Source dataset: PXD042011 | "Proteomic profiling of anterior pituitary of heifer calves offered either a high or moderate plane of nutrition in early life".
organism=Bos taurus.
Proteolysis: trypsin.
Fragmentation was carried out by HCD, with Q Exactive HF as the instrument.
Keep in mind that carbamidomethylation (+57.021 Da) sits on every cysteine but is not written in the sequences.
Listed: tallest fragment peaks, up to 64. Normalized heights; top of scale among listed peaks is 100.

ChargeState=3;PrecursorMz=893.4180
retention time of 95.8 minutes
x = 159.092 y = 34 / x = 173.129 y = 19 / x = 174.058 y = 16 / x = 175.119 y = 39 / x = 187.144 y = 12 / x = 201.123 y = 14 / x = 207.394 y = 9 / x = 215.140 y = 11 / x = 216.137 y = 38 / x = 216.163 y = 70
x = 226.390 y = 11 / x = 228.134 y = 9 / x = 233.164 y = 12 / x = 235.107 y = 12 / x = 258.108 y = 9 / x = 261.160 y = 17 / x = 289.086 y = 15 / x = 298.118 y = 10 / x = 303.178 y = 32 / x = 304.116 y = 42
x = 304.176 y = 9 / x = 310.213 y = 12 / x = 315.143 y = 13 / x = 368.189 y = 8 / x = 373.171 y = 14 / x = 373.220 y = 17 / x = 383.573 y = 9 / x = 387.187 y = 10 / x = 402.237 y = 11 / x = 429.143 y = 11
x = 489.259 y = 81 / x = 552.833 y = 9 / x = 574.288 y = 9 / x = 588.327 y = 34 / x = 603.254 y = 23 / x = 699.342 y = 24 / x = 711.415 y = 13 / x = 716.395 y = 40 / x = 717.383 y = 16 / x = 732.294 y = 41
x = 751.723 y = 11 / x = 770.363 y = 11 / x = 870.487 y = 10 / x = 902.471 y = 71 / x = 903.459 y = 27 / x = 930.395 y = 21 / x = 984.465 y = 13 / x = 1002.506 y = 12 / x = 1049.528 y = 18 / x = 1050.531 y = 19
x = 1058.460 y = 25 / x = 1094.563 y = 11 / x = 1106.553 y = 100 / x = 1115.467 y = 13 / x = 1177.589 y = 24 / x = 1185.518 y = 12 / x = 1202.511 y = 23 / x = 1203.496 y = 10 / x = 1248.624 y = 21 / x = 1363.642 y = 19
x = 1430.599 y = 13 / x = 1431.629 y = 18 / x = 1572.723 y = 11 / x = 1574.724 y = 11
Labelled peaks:
175.119 y1 +R
303.178 y2 +Q
489.259 y3 +W
588.327 y4 +V
716.395 y5 +Q
902.471 y6 +W
1049.528 y7 +F
1106.553 y8 +G
1177.589 y9 +A
1248.624 y10 +A
1363.642 y11 +D
174.058 b1 +(+42.01)-M
289.086 b2 +D
603.254 b5 +SAR
732.294 b6 +E
930.395 b8 +PT
1058.460 b9 +Q
1115.467 b10 +G
1202.511 b11 +S
1430.599 b13 +LD
1572.723 b15 +AA
429.143 b4-H2O
173.129 internal SL-CO
201.123 internal SL
228.134 internal QV
258.108 internal DAA
315.143 internal WQ
373.171 internal GSLD
387.187 internal SLDA
159.092 Imm-W
1050.531 y7 M+1
Likeliest peptide: (+42.01)-MDSAREPTQGSLDAAGFWQVWQR
Confidence: high, 99%
Mods: acetylation on the N-terminus | Precursor error: -0.8 ppm | Matched intensity: 61% | Bonds covered: 19 of 22 | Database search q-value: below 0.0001 | Protein match: Secretagogin (SCGN, A5PJN0) | Position in protein: 1-23 | Organism: Bos taurus | Precursor neutral mass: 2677.232 Da